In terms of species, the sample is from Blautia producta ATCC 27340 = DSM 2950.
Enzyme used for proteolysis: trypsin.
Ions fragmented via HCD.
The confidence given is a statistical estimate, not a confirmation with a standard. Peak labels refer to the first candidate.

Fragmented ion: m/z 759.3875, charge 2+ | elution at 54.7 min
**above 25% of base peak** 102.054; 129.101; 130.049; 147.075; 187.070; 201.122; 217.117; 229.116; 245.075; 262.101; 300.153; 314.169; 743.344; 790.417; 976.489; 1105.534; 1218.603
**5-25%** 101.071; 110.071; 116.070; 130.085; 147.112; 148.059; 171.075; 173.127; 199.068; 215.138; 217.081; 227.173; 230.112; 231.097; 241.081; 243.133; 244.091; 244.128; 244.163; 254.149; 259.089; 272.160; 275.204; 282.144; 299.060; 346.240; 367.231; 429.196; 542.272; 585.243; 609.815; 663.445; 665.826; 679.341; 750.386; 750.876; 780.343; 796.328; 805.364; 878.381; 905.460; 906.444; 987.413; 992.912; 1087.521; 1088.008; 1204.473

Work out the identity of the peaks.
a1 = 102.054; y1-H2O = 129.101; y1-NH3 = 130.085; y1 = 147.112; int. SL-CO = 173.127; b2 = 187.070; int. SL = 201.122; int. IE-CO = 215.138; int. ED-CO = 217.081; int. II = 227.173; int. IE = 243.133; int. ED = 245.075; a3 = 272.160; y2 = 275.204; b3-H2O = 282.144; b3 = 300.153; int. IEA = 314.169; y3 = 346.240; int. IEAD = 429.196; b5 = 542.272; y11²⁺ = 609.815; precursor-H2O²⁺ = 750.386; precursor-NH3²⁺ = 750.876; y7 = 790.417; y8 = 905.460; y9 = 976.489; y10-H2O = 1087.521; y10 = 1105.534; y11 = 1218.603

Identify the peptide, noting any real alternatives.
EGIIEADSLEDAKK
Reliability: 99%

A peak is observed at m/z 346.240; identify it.
Peak m/z 346.240 -> y3: the last 3 residues (AKK), charge 1+.

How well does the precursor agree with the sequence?
Compared with the calculated m/z (759.3883), the error amounts to -1.1 ppm.